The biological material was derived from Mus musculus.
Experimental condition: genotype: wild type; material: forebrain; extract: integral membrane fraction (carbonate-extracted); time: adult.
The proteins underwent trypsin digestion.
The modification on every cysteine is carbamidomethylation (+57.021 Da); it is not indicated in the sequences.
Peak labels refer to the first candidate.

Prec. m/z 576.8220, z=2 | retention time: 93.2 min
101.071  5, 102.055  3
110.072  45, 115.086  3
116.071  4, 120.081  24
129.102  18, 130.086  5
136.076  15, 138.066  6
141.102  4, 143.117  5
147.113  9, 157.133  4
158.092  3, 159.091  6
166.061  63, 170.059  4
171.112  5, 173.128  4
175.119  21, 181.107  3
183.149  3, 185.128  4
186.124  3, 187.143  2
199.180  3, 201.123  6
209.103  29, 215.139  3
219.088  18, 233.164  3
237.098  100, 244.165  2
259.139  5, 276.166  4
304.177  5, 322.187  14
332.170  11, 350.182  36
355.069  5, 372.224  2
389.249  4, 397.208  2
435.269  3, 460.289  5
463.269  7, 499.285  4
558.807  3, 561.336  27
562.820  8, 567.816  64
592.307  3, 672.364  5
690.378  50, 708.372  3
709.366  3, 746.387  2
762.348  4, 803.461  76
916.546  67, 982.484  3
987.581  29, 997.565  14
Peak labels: 175.119 (y1 +R); 276.166 (y2 +T); 389.249 (y3 +L); 460.289 (y4 +A); 561.336 (y5 +T); 690.378 (y6 +E); 803.461 (y7 +L); 916.546 (y8 +L); 987.581 (y9 +A); 166.061 (b1 +(fo)-H); 237.098 (b2 +A); 350.182 (b3 +L); 463.269 (b4 +L); 592.307 (b5 +E); 158.092 (y1-NH3); 259.139 (y2-NH3); 372.224 (y3-NH3); 672.364 (y6-H2O); 219.088 (b2-H2O); 332.170 (b3-H2O); 746.387 (b7-H2O); 138.066 (a1); 209.103 (a2); 322.187 (a3); 435.269 (a4); 567.816 (precursor-H2O^2+); 157.133 (AL-CO internal); 185.128 (AL internal); 187.143 (LT-CO internal); 215.139 (LT internal); 102.055 (immonium E); 110.072 (immonium H)
Sequence: (fo)-HALLETALTR
Confidence: strong
Mods: formylation on the N-terminus
Calculated monoisotopic mass: 1151.6299 Da
Error: -0.4 ppm
Explained intensity: 79%
Bond coverage: 9 of 9
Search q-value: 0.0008